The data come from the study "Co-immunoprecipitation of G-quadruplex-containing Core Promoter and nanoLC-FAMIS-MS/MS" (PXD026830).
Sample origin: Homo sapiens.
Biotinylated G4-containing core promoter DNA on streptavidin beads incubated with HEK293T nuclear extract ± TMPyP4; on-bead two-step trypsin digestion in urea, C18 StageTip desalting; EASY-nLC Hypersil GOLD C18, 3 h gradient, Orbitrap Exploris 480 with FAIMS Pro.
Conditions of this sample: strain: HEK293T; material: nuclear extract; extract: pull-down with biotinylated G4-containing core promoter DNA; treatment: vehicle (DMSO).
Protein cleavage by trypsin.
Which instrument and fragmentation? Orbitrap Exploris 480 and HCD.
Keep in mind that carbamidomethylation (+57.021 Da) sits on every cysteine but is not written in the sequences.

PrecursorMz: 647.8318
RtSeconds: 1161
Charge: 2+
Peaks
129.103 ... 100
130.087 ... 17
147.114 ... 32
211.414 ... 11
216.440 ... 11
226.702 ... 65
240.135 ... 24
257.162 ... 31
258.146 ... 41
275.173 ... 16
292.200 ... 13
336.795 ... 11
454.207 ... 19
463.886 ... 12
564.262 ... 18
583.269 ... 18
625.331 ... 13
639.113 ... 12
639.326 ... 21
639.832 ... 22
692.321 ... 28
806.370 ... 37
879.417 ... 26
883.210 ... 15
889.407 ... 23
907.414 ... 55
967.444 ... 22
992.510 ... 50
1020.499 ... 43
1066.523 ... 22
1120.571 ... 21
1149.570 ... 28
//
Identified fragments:
- y1-18, 129.10
- y1-17, 130.09
- y1, 147.11
- y2-18, 257.16
- y2-17, 258.15
- y2, 275.17
- b7^2, 454.21
- b4, 564.26
- prec-17^2, 639.33
- prec-17^2 13C, 639.83
- b5, 692.32
- b6, 806.37
- a7, 879.42
- b7-18, 889.41
- b7, 907.41
- a8, 992.51
- b8, 1020.50
Best match: RFMEQNTLQK
Confidence: very strong
Next best: -
Theoretical neutral mass: 1293.6500 Da
Share of listed intensity explained: 66%
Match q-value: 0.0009
Precursor neutral mass: 1293.649 Da